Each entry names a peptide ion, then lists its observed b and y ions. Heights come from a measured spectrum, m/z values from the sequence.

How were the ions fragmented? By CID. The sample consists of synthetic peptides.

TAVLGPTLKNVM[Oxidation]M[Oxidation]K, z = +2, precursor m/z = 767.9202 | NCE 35
632.344 | 999 <y(11)^2+>
1093.574 | 937 <y(9)>
1150.596 | 843 <y(10)>
681.878 | 749 <y(12)^2+>
1094.657 | 468 <b(11)>
547.291 | 375 <y(9)^2+>
654.295 | 375 <y(5)>
575.802 | 343 <y(10)^2+>
272.160 | 312 <b(3)>
717.396 | 312 <y(13)^2+>
694.867 | 281 <b(13)^2+>
782.390 | 281 <y(6)>
753.451 | 250 <b(8)>
621.350 | 219 <b(12)^2+>
442.266 | 187 <b(5)>
385.245 | 156 <b(4)>
441.184 | 156 <y(3)>
539.319 | 156 <b(6)>
640.366 | 156 <b(7)>
1263.680 | 156 <y(11)>
540.252 | 125 <y(4)>
895.474 | 125 <y(7)>
1241.692 | 125 <b(12)>
1388.728 | 125 <b(13)>
294.148 | 94 <y(2)>
448.241 | 94 <y(7)^2+>
498.298 | 94 <b(10)^2+>
547.832 | 94 <b(11)^2+>
995.588 | 94 <b(10)>
996.522 | 94 <y(8)>
881.545 | 62 <b(9)>

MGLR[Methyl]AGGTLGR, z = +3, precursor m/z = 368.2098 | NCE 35
486.291 | 999 <y(10)^2+>
457.780 | 120 <y(9)^2+>
189.069 | 20 <b(2)>
232.140 | 20 <y(2)>
345.224 | 20 <y(3)>
401.238 | 20 <y(8)^2+>
503.294 | 10 <y(5)>

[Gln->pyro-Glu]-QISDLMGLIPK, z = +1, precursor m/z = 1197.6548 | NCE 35
728.328 | 999 <b(7)>
841.412 | 300 <b(8)>
540.266 | 230 <b(5)>
671.307 | 190 <b(6)>
427.182 | 110 <b(4)>
771.480 | 70 <y(7)>
954.496 | 40 <b(9)>
527.355 | 20 <y(5)>

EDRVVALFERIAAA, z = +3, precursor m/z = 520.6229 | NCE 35
735.907 | 999 <b(13)^2+>
700.388 | 809 <b(12)^2+>
389.216 | 120 <y(7)^2+>
777.425 | 120 <y(7)>
630.357 | 110 <y(6)>
664.870 | 110 <b(11)^2+>
608.328 | 90 <b(10)^2+>
465.756 | 80 <b(8)^2+>
783.436 | 80 <b(7)>
161.092 | 60 <y(2)>
670.352 | 60 <b(6)>
392.222 | 50 <b(7)^2+>
500.246 | 50 <b(4)>
245.077 | 40 <b(2)>
501.314 | 40 <y(5)>
335.680 | 30 <b(6)^2+>
445.758 | 30 <y(8)^2+>
481.277 | 30 <y(9)^2+>
401.178 | 20 <b(3)>
530.811 | 20 <y(10)^2+>
890.509 | 20 <y(8)>
345.213 | 10 <y(4)>
599.315 | 10 <b(5)>

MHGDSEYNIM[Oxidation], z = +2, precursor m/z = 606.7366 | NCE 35
1047.420 | 999 <b(9)>
934.336 | 440 <b(8)>
524.214 | 250 <b(9)^2+>
820.293 | 220 <b(7)>
279.137 | 180 <y(2)>
657.230 | 130 <b(6)>
556.244 | 120 <y(4)>
393.180 | 90 <y(3)>
541.216 | 80 <y(9)^2+>
467.672 | 60 <b(8)^2+>
441.155 | 50 <b(4)>
269.107 | 40 <b(2)>
772.318 | 40 <y(6)>
528.187 | 20 <b(5)>
944.367 | 20 <y(8)>
685.286 | 10 <y(5)>

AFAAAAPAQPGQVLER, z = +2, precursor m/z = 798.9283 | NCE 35
1094.595 | 999 <y(10)>
503.261 | 400 <b(6)>
1165.632 | 140 <y(11)>
432.224 | 130 <b(5)>
689.875 | 90 <y(14)^2+>
583.320 | 80 <y(11)^2+>
926.505 | 60 <y(8)>
547.801 | 50 <y(10)^2+>
671.351 | 50 <b(8)>
361.187 | 40 <b(4)>
417.246 | 40 <y(3)>
654.357 | 40 <y(13)^2+>
1236.670 | 40 <y(12)>
516.314 | 30 <y(4)>
1180.611 | 30 <b(13)>
290.150 | 20 <b(3)>
600.314 | 20 <b(7)>
618.838 | 20 <y(12)^2+>
997.543 | 20 <y(9)>
1081.542 | 20 <b(12)>
1422.738 | 20 <b(15)>
701.394 | 10 <y(6)>
763.410 | 10 <y(15)^2+>
1293.695 | 10 <b(14)>

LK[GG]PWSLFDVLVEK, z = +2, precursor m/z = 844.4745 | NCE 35
1332.720 | 999 <y(11)>
356.229 | 170 <b(2)>
787.932 | 70 <y(12)^2+>
666.864 | 40 <y(11)^2+>
587.376 | 30 <y(5)>
726.393 | 30 <b(5)>
1049.588 | 30 <y(9)>
600.824 | 20 <b(9)^2+>
657.366 | 20 <b(10)^2+>
702.403 | 20 <y(6)>
1101.573 | 20 <b(8)>
1200.641 | 20 <b(9)>
375.224 | 10 <y(3)>
525.297 | 10 <y(9)^2+>
618.337 | 10 <y(10)^2+>
639.361 | 10 <b(4)>
771.422 | 10 <b(12)^2+>
1313.725 | 10 <b(10)>
1412.794 | 10 <b(11)>

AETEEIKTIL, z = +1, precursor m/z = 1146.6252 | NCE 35
1015.531 | 999 <b(9)>
902.447 | 551 <b(8)>
673.304 | 282 <b(6)>
801.399 | 128 <b(7)>
474.329 | 90 <y(4)>
560.220 | 90 <b(5)>
587.413 | 51 <y(5)>
946.546 | 51 <y(8)>
716.455 | 13 <y(6)>

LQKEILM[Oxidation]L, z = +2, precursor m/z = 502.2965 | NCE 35
436.749 | 999 <b(7)^2+>
762.443 | 989 <y(6)>
725.456 | 450 <b(6)>
242.150 | 390 <b(2)>
279.137 | 370 <y(2)>
392.221 | 320 <y(3)>
612.372 | 290 <b(5)>
445.754 | 180 <y(7)^2+>
634.348 | 80 <y(5)>
872.491 | 80 <b(7)>
890.502 | 80 <y(7)>
370.245 | 40 <b(3)>

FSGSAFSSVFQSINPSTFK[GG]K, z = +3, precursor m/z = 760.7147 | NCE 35
1023.518 | 999 <y(18)^2+>
915.973 | 599 <y(15)^2+>
821.452 | 539 <y(6)>
935.495 | 360 <y(7)>
951.491 | 290 <y(16)^2+>
842.439 | 260 <y(14)^2+>
724.399 | 210 <y(5)>
995.007 | 160 <y(17)^2+>
1067.034 | 160 <y(19)^2+>
468.251 | 150 <y(7)^2+>
870.399 | 140 <b(9)>
705.872 | 130 <y(11)^2+>
798.923 | 130 <y(13)^2+>
1067.516 | 130 <b(19)^2+>
632.338 | 100 <y(10)^2+>
1048.579 | 100 <y(8)>
411.229 | 90 <y(6)^2+>
450.198 | 80 <b(5)>
637.367 | 80 <y(4)>
1017.468 | 80 <b(10)>
568.309 | 70 <y(9)^2+>
597.267 | 70 <b(6)>
379.161 | 50 <b(4)>
536.319 | 50 <y(3)>
1135.611 | 50 <y(9)>
1145.526 | 50 <b(11)>
771.331 | 40 <b(8)>
1232.558 | 40 <b(12)>
235.108 | 30 <b(2)>
362.703 | 30 <y(5)^2+>
389.251 | 30 <y(2)>
524.793 | 30 <y(8)^2+>
1345.642 | 30 <b(13)>
1459.685 | 30 <b(14)>
319.187 | 20 <y(4)^2+>
268.663 | 10 <y(3)^2+>
292.129 | 10 <b(3)>

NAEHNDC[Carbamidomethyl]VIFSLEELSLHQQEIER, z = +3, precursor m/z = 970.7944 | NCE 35
939.464 | 999 <y(7)>
1230.097 | 920 <y(20)^2+>
1139.580 | 606 <y(9)>
1298.627 | 527 <y(21)^2+>
802.405 | 382 <y(6)>
940.358 | 370 <b(8)>
1052.548 | 303 <y(8)>
1173.076 | 303 <y(19)^2+>
1053.442 | 292 <b(9)>
1115.562 | 269 <y(18)^2+>
1252.664 | 247 <y(10)>
929.917 | 236 <b(16)^2+>
1368.632 | 213 <b(23)^2+>
1054.989 | 202 <b(18)^2+>
1200.510 | 191 <b(10)>
1247.569 | 191 <b(21)^2+>
626.836 | 180 <y(10)^2+>
674.347 | 168 <y(5)>
986.013 | 168 <y(16)^2+>
1381.707 | 168 <y(11)>
855.936 | 146 <y(14)^2+>
470.683 | 135 <b(8)^2+>
841.289 | 135 <b(7)>
1119.018 | 135 <b(19)^2+>
1304.111 | 135 <b(22)^2+>
691.357 | 123 <y(11)^2+>
417.246 | 101 <y(3)>
755.878 | 90 <y(12)^2+>
812.420 | 90 <y(13)^2+>
1510.750 | 90 <y(12)>
681.259 | 79 <b(6)>
886.401 | 79 <b(15)^2+>
1183.047 | 79 <b(20)^2+>
1363.148 | 79 <y(22)^2+>
527.225 | 67 <b(9)^2+>
546.288 | 67 <y(4)>
570.294 | 67 <y(9)^2+>
600.759 | 67 <b(10)^2+>
1035.547 | 67 <y(17)^2+>
566.232 | 56 <b(5)>
765.338 | 56 <b(13)^2+>
1287.542 | 56 <b(11)>
1529.669 | 56 <b(13)>
1658.712 | 56 <b(14)>
1710.866 | 56 <y(14)>
452.189 | 45 <b(4)>
829.859 | 45 <b(14)^2+>
1400.626 | 45 <b(12)>
1623.834 | 45 <y(13)>
1857.934 | 34 <y(15)>
1858.828 | 34 <b(16)>
304.162 | 22 <y(2)>
401.706 | 22 <y(6)^2+>
644.275 | 22 <b(11)^2+>
1771.796 | 22 <b(15)>
1971.912 | 22 <b(17)>
315.130 | 11 <b(3)>

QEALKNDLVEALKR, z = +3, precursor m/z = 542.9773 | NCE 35
616.378 | 999 <y(5)>
749.933 | 989 <y(13)^2+>
685.412 | 689 <y(12)^2+>
715.446 | 569 <y(6)>
487.335 | 460 <y(4)>
799.394 | 430 <b(7)>
414.769 | 350 <y(7)^2+>
529.304 | 350 <y(9)^2+>
912.479 | 270 <b(8)>
358.227 | 230 <y(6)^2+>
416.298 | 210 <y(3)>
442.230 | 180 <b(4)>
400.201 | 160 <b(7)^2+>
570.325 | 130 <b(5)>
649.893 | 120 <y(11)^2+>
303.214 | 110 <y(2)>
308.692 | 110 <y(5)^2+>
472.282 | 110 <y(8)^2+>
175.119 | 90 <y(1)>
342.687 | 90 <b(6)^2+>
506.277 | 90 <b(9)^2+>
244.171 | 80 <y(4)^2+>
456.743 | 80 <b(8)^2+>
684.367 | 80 <b(6)>
1011.547 | 80 <b(9)>
828.530 | 70 <y(7)>
606.317 | 60 <b(11)^2+>
662.859 | 60 <b(12)^2+>
258.108 | 40 <b(2)>
593.351 | 40 <y(10)^2+>
329.146 | 30 <b(3)>
726.906 | 30 <b(13)^2+>
943.557 | 30 <y(8)>
1057.600 | 30 <y(9)>
285.666 | 20 <b(5)^2+>
1324.711 | 20 <b(12)>

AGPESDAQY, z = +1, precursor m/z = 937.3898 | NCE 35
756.316 | 999 <b(8)>
809.331 | 470 <y(7)>
628.257 | 440 <b(7)>
557.220 | 230 <b(6)>
583.236 | 60 <y(5)>
355.161 | 30 <b(4)>
442.193 | 30 <b(5)>
866.353 | 30 <y(8)>

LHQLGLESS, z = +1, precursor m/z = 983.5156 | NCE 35
791.441 | 999 <b(7)>
878.473 | 789 <b(8)>
662.398 | 490 <b(6)>
733.373 | 270 <y(7)>
379.209 | 160 <b(3)>
492.230 | 130 <y(5)>
549.314 | 110 <b(5)>
870.432 | 70 <y(8)>
605.314 | 40 <y(6)>